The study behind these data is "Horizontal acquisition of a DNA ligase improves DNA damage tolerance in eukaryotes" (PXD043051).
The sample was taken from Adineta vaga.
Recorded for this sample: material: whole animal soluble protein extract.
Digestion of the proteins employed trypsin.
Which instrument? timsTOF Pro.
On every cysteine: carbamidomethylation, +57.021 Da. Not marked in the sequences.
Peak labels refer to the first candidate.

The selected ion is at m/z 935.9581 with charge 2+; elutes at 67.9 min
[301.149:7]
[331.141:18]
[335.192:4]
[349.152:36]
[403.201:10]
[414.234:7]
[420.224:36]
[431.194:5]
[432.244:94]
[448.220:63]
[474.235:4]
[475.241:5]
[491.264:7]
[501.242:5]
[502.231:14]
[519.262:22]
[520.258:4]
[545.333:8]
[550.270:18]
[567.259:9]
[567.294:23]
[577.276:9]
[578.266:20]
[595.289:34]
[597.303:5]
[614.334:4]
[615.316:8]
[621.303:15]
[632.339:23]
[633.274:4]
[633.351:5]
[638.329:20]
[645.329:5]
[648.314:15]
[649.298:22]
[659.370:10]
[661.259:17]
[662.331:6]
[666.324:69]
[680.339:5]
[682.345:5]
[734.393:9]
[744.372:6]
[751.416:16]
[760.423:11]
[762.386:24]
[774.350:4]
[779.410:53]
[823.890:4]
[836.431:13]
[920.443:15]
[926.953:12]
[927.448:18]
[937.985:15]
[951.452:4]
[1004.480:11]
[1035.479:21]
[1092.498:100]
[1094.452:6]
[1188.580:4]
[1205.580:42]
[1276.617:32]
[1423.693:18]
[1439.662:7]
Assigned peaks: 301.149 is int SNV | 331.141 is b3-H2O | 335.192 is y3 | 349.152 is b3 | 414.234 is y4-H2O | 420.224 is a4 | 431.194 is b4-NH3 | 432.244 is y4 | 448.220 is b4 | 545.333 is y5 | 567.294 is a5 | 577.276 is b5-H2O | 578.266 is b5-NH3 | 595.289 is b5 | 638.329 is a6 | 648.314 is b6-H2O | 649.298 is b6-NH3 | 659.370 is y6 | 666.324 is b6 | 751.416 is a7 | 760.423 is y7 | 762.386 is b7-NH3 | 779.410 is b7 | 836.431 is b8 | 920.443 is y8 | 926.953 is precursor-H2O++ | 927.448 is precursor-NH3++ | 951.452 is b9 | 1035.479 is y9 | 1092.498 is y10 | 1094.452 is b10-NH3 | 1205.580 is y11 | 1276.617 is y12 | 1423.693 is y13 | 1439.662 is b13
Best candidate: FSNVFAIGDCTNLPTSK, almost certain, 99%
Mods: only the fixed ones | Molecular formula: C82H127N21O27S | Calculated monoisotopic mass: 1869.8931 Da | Error: +4.6 ppm | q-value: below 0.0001 | Measured neutral mass: 1869.902 Da | Order not fixed by the main ion series: F1-N3, T15-K17